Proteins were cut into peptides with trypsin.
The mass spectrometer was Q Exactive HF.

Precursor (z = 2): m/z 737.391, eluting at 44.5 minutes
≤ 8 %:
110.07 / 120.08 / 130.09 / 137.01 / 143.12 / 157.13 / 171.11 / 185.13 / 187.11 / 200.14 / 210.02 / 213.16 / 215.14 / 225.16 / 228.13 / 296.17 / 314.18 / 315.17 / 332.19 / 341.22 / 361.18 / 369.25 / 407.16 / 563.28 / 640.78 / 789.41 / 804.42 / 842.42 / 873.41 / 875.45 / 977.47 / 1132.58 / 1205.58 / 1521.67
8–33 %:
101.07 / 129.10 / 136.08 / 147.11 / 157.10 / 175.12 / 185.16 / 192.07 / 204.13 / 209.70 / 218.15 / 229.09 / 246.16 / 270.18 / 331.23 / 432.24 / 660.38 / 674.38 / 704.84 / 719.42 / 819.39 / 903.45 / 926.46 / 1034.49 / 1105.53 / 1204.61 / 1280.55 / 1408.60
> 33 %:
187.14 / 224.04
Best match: GVLVAMNDTVLDAR, probability 99%
Mods: none | Monoisotopic mass: 1472.7657 Da | Explained intensity: 28% | Neutral mass: 1472.767 Da
Fragment ions: 129.10 [a2], 157.10 [b2], 175.12 [y1], 246.16 [y2], 270.18 [b3], 361.18 [y3], 369.25 [b4], 674.38 [y6], 789.41 [y7], 903.45 [y8], 1034.49 [y9], 1105.53 [y10]